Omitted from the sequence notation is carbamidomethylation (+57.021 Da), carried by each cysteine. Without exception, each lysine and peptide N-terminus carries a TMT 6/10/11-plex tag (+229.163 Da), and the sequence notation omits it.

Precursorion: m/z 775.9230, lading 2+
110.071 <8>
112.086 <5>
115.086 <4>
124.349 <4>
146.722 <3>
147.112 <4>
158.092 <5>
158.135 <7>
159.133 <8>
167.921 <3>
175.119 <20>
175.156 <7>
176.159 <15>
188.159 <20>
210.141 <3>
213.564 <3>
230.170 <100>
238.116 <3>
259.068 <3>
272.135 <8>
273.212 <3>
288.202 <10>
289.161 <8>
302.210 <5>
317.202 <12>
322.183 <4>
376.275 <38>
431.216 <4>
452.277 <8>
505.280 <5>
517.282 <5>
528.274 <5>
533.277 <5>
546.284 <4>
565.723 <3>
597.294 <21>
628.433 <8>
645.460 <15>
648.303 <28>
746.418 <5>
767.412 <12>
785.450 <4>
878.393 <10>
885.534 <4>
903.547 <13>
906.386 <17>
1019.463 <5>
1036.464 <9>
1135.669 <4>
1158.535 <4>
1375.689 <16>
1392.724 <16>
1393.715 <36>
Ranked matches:
* SSEDEELRK - 0.98
Mods: only the fixed ones
Elemental formula: C59[13C]8H113N15[15N]2O24
Theoretical neutral mass: 1549.8353 Da
Intensity explained: 51%
Bond coverage: 6 of 8
Protein: Serine/threonine-protein phosphatase 1 regulatory subunit 10 (PPP1R10, Q96QC0)
Residues: 123-131
Taxon: Homo sapiens
Measured neutral mass: 1549.831 Da
Ion assignments:
110.071 <8> [?]
112.086 <5> [imm(R-17)]
115.086 <4> [?]
124.349 <4> [?]
146.722 <3> [?]
147.112 <4> [?]
158.092 <5> [?]
158.135 <7> [?]
159.133 <8> [?]
167.921 <3> [?]
175.119 <20> [?]
175.156 <7> [?]
176.159 <15> [?]
188.159 <20> [?]
210.141 <3> [?]
213.564 <3> [?]
230.170 <100> [tag ion]
238.116 <3> [?]
259.068 <3> [?]
272.135 <8> [?]
273.212 <3> [?]
288.202 <10> [?]
289.161 <8> [?]
302.210 <5> [?]
317.202 <12> [b1]
322.183 <4> [?]
376.275 <38> [y1]
431.216 <4> [?]
452.277 <8> [y5^2]
505.280 <5> [a3]
517.282 <5> [?]
528.274 <5> [EELR internal]
533.277 <5> [b3]
546.284 <4> [?]
565.723 <3> [?]
597.294 <21> [?]
628.433 <8> [y3-17]
645.460 <15> [y3]
648.303 <28> [b4]
746.418 <5> [?]
767.412 <12> [precursor-17^2]
785.450 <4> [?]
878.393 <10> [a6]
885.534 <4> [y5-18]
903.547 <13> [y5]
906.386 <17> [b6]
1019.463 <5> [b7]
1036.464 <9> [?]
1135.669 <4> [?]
1158.535 <4> [b8-17]
1375.689 <16> [?]
1392.724 <16> [?]
1393.715 <36> [?]

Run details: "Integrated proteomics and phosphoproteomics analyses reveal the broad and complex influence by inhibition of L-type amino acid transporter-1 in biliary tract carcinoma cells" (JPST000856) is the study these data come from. The analysed material came from Homo sapiens. Experimental condition: strain: KKU-100; material: biliary tract cancer cells; extract: whole proteome. The digest was prepared with trypsin. Instrument: Q Exactive.